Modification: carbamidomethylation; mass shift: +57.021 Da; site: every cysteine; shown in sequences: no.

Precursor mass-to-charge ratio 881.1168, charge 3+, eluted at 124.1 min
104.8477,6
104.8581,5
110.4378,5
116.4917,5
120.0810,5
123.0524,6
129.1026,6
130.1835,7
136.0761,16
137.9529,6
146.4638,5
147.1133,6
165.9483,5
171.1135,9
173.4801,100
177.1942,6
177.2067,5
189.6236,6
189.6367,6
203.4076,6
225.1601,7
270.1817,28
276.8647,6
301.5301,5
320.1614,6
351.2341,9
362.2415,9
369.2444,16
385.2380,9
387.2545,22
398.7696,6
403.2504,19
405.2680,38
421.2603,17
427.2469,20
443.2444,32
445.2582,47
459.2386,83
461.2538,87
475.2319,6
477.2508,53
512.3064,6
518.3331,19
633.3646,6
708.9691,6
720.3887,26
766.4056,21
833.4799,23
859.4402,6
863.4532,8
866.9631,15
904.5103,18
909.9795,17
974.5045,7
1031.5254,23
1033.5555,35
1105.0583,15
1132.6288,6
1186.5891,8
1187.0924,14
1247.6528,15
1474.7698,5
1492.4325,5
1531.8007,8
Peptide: IGVYFDQSSIGGGLDVEALSDGVSKK, probability 99%
Precursor mass error: +0.1 ppm
Backbone bonds with an ion: 17 of 25
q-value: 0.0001
Taxon: Nitratidesulfovibrio vulgaris
Neutral mass: 2640.329 Da
Residues the ladder does not order: I1-G2, D6-Q7, S8-I10, G12-L14, G22-V23, S24-K25
Peaks accounted for: y(10) = 1033.5555, b(3) = 270.1817, y(7) = 720.3887, y(21)^2+ = 1031.5254, y(8) = 833.4799, y(16)^2+ = 766.4056, y(5) = 518.3331, y(9) = 904.5103, y(19)^2+ = 909.9795, imm Y = 136.0761, y(22)^2+ = 1105.0583, y(12) = 1247.6528, y(23)^2+ M+1 = 1187.0924, y(3) = 362.2415, b(2) = 171.1135, y(16) = 1531.8007, y(23)^2+ = 1186.5891, int(GVY) = 320.1614, y(11) = 1132.6288, y(1) = 147.1133, y(1)-18 = 129.1026, y(6) = 633.3646, imm F = 120.0810, y(15) = 1474.7698

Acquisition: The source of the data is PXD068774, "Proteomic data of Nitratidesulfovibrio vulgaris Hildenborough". The sample material stems from Nitratidesulfovibrio vulgaris str. Hildenborough. Conditions of this sample: strain: Hildenborough DSM 644; material: whole cell pellet; treatment: no sulfamethoxazole; dose: 0 µM; medium: hydrogen, acetate, sulfate; time: day 31, late stationary phase; extract: tryptic digest of crude extract. Proteins were proteolysed with trypsin. Fragmentation by HCD; spectra measured on Orbitrap Fusion.